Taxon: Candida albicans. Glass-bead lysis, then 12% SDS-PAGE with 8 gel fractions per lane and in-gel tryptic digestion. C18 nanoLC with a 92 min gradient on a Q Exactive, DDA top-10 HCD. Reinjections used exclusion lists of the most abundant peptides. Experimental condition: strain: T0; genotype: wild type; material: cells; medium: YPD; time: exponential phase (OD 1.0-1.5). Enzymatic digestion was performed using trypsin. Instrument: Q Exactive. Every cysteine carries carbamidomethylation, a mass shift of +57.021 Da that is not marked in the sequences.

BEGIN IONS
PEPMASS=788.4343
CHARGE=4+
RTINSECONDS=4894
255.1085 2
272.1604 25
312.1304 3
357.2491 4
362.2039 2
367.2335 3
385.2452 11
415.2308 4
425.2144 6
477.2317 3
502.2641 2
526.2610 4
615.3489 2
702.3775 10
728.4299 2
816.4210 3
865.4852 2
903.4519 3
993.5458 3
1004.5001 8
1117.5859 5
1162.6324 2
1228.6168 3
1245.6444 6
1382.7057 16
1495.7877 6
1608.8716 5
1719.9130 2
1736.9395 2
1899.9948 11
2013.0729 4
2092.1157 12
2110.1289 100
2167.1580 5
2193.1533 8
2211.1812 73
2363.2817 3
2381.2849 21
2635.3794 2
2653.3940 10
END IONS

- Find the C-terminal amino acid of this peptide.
  The residue is lysine (K).

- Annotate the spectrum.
  362.2039 (y3); 477.2317 (y4); 702.3775 (y6); 816.4210 (y7); 903.4519 (y8); 1004.5001 (y9); 1117.5859 (y10); 1245.6444 (y11); 1382.7057 (y12); 1495.7877 (y13); 1608.8716 (y14); 1736.9395 (y15); 1899.9948 (y16); 2013.0729 (y17); 2110.1289 (y18); 2211.1812 (y19); 1162.6324 (y20++); 2381.2849 (y21); 2653.3940 (y25); 272.1604 (b3); 385.2452 (b4); 1228.6168 (y11-NH3); 1719.9130 (y15-NH3); 2092.1157 (y18-H2O); 2193.1533 (y19-H2O); 2363.2817 (y21-H2O); 2635.3794 (y25-H2O); 367.2335 (b4-H2O); 357.2491 (a4); 502.2641 (internal-PLYQ); 615.3489 (internal-PLYQL); 728.4299 (internal-PLYQLL)

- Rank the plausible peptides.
  * SIALIGGGTGITPLYQLLHQITSNPKDNTK	0.99

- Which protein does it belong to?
  NADH-cytochrome b5 reductase 2 (MCR1, Q59M70), residues 161 to 190.

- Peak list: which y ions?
  y3, y4, y6, y7, y8, y9, y10, y11, y12, y13, y14, y15, y16, y17, y18, y19, y20, y21 and y25.